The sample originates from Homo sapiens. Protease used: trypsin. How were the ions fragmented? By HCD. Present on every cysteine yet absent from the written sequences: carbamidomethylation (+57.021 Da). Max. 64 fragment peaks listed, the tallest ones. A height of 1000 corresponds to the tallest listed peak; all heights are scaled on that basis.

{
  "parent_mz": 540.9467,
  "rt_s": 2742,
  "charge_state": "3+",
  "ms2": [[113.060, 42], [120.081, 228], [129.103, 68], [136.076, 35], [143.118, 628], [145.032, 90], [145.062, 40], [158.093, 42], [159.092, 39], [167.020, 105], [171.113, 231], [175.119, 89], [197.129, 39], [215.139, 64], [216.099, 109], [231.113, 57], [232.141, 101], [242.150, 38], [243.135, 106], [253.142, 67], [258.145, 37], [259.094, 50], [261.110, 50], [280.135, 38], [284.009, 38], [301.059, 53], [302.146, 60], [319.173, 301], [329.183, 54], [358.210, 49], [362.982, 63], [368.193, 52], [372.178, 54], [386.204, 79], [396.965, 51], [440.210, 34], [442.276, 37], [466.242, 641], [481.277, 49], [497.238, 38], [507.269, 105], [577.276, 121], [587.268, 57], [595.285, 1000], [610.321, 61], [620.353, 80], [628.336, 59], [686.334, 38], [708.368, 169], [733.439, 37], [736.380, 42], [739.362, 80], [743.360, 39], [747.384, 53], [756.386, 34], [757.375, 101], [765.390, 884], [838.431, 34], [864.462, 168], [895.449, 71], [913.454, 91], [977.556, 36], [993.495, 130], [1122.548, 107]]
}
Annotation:
120.081 → imm. F
143.118 → a(2)
145.062 → SG internal
158.093 → y(1)-NH3
171.113 → b(2)
175.119 → y(1)
215.139 → LQ(+0.98)-CO internal
216.099 → SGA internal
232.141 → y(2)
242.150 → GAL internal
243.135 → LQ(+0.98) internal
258.145 → b(3)
259.094 → Q(+0.98)E internal
302.146 → y(3)-NH3
319.173 → y(3)
329.183 → LSGA internal
358.210 → a(5)
368.193 → b(5)-H2O
372.178 → LQ(+0.98)E internal
386.204 → b(5)
466.242 → y(4)
481.277 → b(6)-H2O
577.276 → y(5)-H2O
595.285 → y(5)
610.321 → b(7)-H2O
628.336 → b(7)
708.368 → y(6)
739.362 → b(8)-H2O
747.384 → y(7)-H2O
757.375 → b(8)
765.390 → y(7)
838.431 → b(9)-H2O
864.462 → y(8)
895.449 → b(10)-H2O
993.495 → y(9)
1122.548 → y(10)
Putative peptide: GLSGALQ(+0.98)EVGIEFSGR, probability 99%
Modified residues: deamidation on Q7; Elemental formula: C70H113N19O25; Calculated monoisotopic mass: 1619.8155 Da; Error: +1.7 ppm; Bond coverage: 13 of 15; From protein: ERI1 exoribonuclease 2 (ERI2, A8K979); Position in protein: 196-211; Protein's organism: Homo sapiens; Observed mass: 1619.818 Da